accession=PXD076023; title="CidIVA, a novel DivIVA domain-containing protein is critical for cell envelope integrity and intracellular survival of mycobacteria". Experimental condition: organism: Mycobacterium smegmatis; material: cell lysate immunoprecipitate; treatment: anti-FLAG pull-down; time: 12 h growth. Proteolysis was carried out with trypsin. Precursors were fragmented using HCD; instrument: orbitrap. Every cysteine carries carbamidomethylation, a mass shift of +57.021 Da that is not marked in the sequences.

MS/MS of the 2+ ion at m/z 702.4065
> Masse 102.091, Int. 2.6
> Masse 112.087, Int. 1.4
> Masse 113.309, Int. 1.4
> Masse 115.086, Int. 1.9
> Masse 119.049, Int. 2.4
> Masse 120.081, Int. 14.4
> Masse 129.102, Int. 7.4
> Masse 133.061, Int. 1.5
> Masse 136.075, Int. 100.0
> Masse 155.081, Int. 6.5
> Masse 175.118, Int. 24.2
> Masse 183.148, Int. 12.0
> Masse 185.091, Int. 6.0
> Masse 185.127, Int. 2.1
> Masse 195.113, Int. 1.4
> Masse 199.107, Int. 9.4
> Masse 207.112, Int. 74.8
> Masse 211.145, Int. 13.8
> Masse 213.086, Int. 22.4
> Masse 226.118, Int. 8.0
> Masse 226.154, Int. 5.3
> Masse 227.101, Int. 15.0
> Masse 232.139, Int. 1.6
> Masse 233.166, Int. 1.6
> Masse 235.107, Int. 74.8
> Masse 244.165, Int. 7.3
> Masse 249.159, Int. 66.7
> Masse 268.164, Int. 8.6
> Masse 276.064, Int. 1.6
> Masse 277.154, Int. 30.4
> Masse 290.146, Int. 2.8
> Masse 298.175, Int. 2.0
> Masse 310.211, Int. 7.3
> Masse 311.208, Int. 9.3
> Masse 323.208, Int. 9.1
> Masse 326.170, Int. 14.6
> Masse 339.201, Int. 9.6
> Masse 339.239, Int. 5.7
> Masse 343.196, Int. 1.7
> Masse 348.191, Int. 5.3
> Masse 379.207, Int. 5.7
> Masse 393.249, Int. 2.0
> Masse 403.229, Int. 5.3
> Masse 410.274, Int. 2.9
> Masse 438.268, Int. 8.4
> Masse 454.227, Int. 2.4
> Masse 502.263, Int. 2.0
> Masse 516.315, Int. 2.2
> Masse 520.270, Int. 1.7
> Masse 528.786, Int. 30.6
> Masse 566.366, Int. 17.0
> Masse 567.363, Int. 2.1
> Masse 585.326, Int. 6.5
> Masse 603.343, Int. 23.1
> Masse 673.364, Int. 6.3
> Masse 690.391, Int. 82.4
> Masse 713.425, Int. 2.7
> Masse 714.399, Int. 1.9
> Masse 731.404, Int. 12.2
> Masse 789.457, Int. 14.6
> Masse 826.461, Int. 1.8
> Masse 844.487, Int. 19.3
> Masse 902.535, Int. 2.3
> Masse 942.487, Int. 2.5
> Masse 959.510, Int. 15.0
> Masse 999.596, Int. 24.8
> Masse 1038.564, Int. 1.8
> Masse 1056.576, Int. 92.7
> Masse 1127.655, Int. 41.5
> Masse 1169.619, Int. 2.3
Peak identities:
immonium R-NH3 112.087
immonium F 120.081
immonium Y 136.075
int GP 155.081
y_1 175.118
int PL-CO 183.148
int LA 185.127
int PT 199.107
int PL 211.145
int AGP 226.118
y_2 232.139
a_2 249.159
int GPL 268.164
b_2 277.154
int VPT 298.175
int PLV 310.211
int LAGP 339.201
b_3 348.191
y_3 379.207
b_5 502.263
y_6-NH3 673.364
y_6 690.391
y_7 789.457
y_8 902.535
y_9 999.596
y_11 1127.655
Candidates:
1) YLAGPLVPTIFGR (confident, 99%)
Error: +0.8 ppm; Precursor neutral mass: 1402.798 Da; Stretches of unproven order: Y1-L2, P8-I10
Likely interfering peptide: AYLPDLQSILDR (2+), giving b_2 235.107, y_2 290.146, y_3 403.229, y_4 516.315, y_5 603.343, y_6 731.404, y_7 844.487, y_8 959.510